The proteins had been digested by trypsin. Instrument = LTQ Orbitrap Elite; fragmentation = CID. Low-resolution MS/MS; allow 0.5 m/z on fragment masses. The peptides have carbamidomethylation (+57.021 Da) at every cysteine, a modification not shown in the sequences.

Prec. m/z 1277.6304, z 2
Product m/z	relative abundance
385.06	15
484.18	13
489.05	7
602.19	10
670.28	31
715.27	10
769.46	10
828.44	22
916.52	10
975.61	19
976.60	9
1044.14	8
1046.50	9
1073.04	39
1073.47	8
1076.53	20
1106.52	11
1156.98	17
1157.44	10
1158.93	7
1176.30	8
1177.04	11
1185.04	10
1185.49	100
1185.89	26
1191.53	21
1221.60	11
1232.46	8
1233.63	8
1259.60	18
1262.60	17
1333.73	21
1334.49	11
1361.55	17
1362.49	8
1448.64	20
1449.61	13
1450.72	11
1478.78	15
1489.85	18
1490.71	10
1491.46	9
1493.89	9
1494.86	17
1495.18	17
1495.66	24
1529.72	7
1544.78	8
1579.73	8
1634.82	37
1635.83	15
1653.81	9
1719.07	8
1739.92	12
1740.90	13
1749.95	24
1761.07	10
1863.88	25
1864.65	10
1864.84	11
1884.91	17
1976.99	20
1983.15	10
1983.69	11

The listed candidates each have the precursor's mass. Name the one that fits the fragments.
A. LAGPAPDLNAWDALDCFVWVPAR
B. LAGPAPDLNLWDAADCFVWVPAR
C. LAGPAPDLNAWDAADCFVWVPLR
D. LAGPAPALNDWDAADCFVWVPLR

Answer: D, LAGPAPALNDWDAADCFVWVPLR.

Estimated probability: 0.99
Matched peaks: 385.06 is y3 | 484.18 is y4 | 489.05 is b6-H2O | 670.28 is y5 | 769.46 is y6 | 916.52 is y7 | 1073.04 is y18++ | 1076.53 is y8 | 1106.52 is b11 | 1157.44 is y20++ | 1185.49 is y21++ | 1191.53 is y9 | 1221.60 is b12 | 1262.60 is y10 | 1333.73 is y11 | 1448.64 is y12 | 1449.61 is y12 isotope | 1478.78 is b15 | 1634.82 is y13 | 1635.83 is y13 isotope | 1749.95 is y14 | 1863.88 is y15 | 1884.91 is b18 | 1976.99 is y16